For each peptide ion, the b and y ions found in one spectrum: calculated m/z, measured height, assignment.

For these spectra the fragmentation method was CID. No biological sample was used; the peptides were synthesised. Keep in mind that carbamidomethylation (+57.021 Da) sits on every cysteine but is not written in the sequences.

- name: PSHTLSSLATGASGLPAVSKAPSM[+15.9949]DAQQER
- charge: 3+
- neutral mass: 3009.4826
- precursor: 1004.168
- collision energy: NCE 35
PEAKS
304.162: 1 [y(2)]
312.161: 1 [b(6)(2+)]
316.162: 1 [y(5)(2+)]
322.151: 1 [b(3)]
412.219: 1 [b(8)(2+)]
423.199: 4 [b(4)]
432.220: 2 [y(3)]
447.193: 1 [y(7)(2+)]
447.738: 1 [b(9)(2+)]
498.261: 1 [b(10)(2+)]
536.283: 11 [b(5)]
539.235: 2 [y(9)(2+)]
560.279: 2 [y(4)]
562.291: 1 [b(12)(2+)]
574.754: 8 [y(10)(2+)]
623.315: 9 [b(6)]
631.316: 21 [y(5)]
634.318: 1 [b(14)(2+)]
638.801: 3 [y(11)(2+)]
682.317: 10 [y(12)(2+)]
690.859: 2 [b(15)(2+)]
710.347: 8 [b(7)]
731.851: 3 [y(13)(2+)]
739.386: 1 [b(16)(2+)]
746.343: 3 [y(6)]
767.370: 4 [y(14)(2+)]
774.904: 3 [b(17)(2+)]
815.896: 69 [y(15)(2+)]
823.431: 30 [b(8)]
824.439: 10 [b(18)(2+)]
872.438: 10 [y(16)(2+)]
894.468: 28 [b(9)]
900.949: 30 [y(17)(2+)]
932.002: 14 [b(20)(2+)]
944.465: 34 [y(18)(2+)]
967.521: 23 [b(21)(2+)]
980.410: 29 [y(8)]
995.516: 27 [b(10)]
1008.494: 2 [y(20)(2+)]
1016.047: 2 [b(22)(2+)]
1052.537: 8 [b(11)]
1059.018: 67 [y(21)(2+)]
1059.563: 67 [b(23)(2+)]
1077.463: 56 [y(9)]
1094.537: 100 [y(22)(2+)]
1123.574: 17 [b(12)]
1133.081: 2 [b(24)(2+)]
1148.500: 31 [y(10)]
1151.079: 35 [y(23)(2+)]
1190.594: 10 [b(25)(2+)]
1194.595: 50 [y(24)(2+)]
1210.606: 13 [b(13)]
1226.113: 2 [b(26)(2+)]
1267.628: 4 [b(14)]
1276.595: 6 [y(11)]
1354.171: 1 [b(28)(2+)]
1363.627: 19 [y(12)]
1380.712: 31 [b(15)]
1418.693: 6 [b(29)(2+)]
1457.222: 1 [y(29)(2+)]
1462.695: 2 [y(13)]
1477.765: 1 [b(16)]
1533.733: 1 [y(14)]
1548.802: 2 [b(17)]
1630.785: 10 [y(15)]
1647.870: 5 [b(18)]
1734.902: 2 [b(19)]
1743.869: 1 [y(16)]
1800.891: 1 [y(17)]
1862.997: 1 [b(20)]
1887.923: 1 [y(18)]
1958.960: 1 [y(19)]

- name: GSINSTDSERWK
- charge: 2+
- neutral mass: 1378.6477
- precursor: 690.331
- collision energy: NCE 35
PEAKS
258.145: 1 [b(3)]
333.192: 11 [y(2)]
372.188: 6 [b(4)]
459.220: 5 [b(5)]
461.225: 4 [y(7)(2+)]
489.293: 54 [y(3)]
504.741: 19 [y(8)(2+)]
524.239: 6 [b(10)(2+)]
560.267: 5 [b(6)]
561.762: 89 [y(9)(2+)]
617.278: 4 [b(11)(2+)]
618.304: 78 [y(10)(2+)]
618.336: 78 [y(4)]
661.820: 18 [y(11)(2+)]
675.294: 18 [b(7)]
705.368: 100 [y(5)]
762.326: 1 [b(8)]
820.395: 59 [y(6)]
891.369: 5 [b(9)]
921.442: 69 [y(7)]
1008.474: 66 [y(8)]
1047.470: 35 [b(10)]
1122.517: 44 [y(9)]
1233.549: 24 [b(11)]
1235.601: 4 [y(10)]

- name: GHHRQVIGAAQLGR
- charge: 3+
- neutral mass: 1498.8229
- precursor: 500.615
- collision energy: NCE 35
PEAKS
173.116: 1 [y(3)(2+)]
175.119: 3 [y(1)]
195.088: 20 [b(2)]
232.140: 3 [y(2)]
237.145: 1 [y(4)(2+)]
308.657: 10 [b(5)(2+)]
332.147: 2 [b(3)]
336.693: 1 [y(7)(2+)]
345.224: 9 [y(3)]
358.191: 47 [b(6)(2+)]
393.235: 5 [y(8)(2+)]
414.733: 59 [b(7)(2+)]
442.769: 2 [y(9)(2+)]
443.244: 21 [b(8)(2+)]
473.283: 17 [y(4)]
478.762: 24 [b(9)(2+)]
488.248: 4 [b(4)]
506.799: 1 [y(10)(2+)]
514.281: 8 [b(10)(2+)]
544.320: 19 [y(5)]
578.310: 10 [b(11)(2+)]
584.849: 29 [y(11)(2+)]
615.357: 13 [y(6)]
616.306: 7 [b(5)]
634.852: 6 [b(12)(2+)]
653.379: 100 [y(12)(2+)]
663.363: 2 [b(13)(2+)]
672.379: 83 [y(7)]
715.375: 9 [b(6)]
785.463: 21 [y(8)]
828.459: 3 [b(7)]
884.531: 2 [y(9)]
885.480: 2 [b(8)]
956.517: 1 [b(9)]
1012.590: 1 [y(10)]
1027.554: 1 [b(10)]

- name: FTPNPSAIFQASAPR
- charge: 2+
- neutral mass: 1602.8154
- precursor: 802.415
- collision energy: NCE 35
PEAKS
249.123: 1 [b(2)]
272.172: 2 [y(2)]
343.209: 3 [y(3)]
346.176: 1 [b(3)]
388.706: 1 [y(7)(2+)]
430.241: 2 [y(4)]
445.248: 1 [y(8)(2+)]
460.219: 1 [b(4)]
501.278: 2 [y(5)]
524.283: 1 [y(10)(2+)]
557.272: 1 [b(5)]
572.809: 5 [y(11)(2+)]
629.337: 2 [y(6)]
644.304: 1 [b(6)]
678.357: 100 [y(13)(2+)]
715.341: 1 [b(7)]
728.881: 2 [y(14)(2+)]
776.405: 6 [y(7)]
828.425: 1 [b(8)]
889.489: 5 [y(8)]
960.526: 2 [y(9)]
975.493: 1 [b(9)]
1047.558: 1 [y(10)]
1103.552: 1 [b(10)]
1144.611: 15 [y(11)]
1174.589: 1 [b(11)]
1258.654: 1 [y(12)]
1261.621: 1 [b(12)]
1332.658: 1 [b(13)]
1355.707: 2 [y(13)]
1429.711: 1 [b(14)]
1456.754: 1 [y(14)]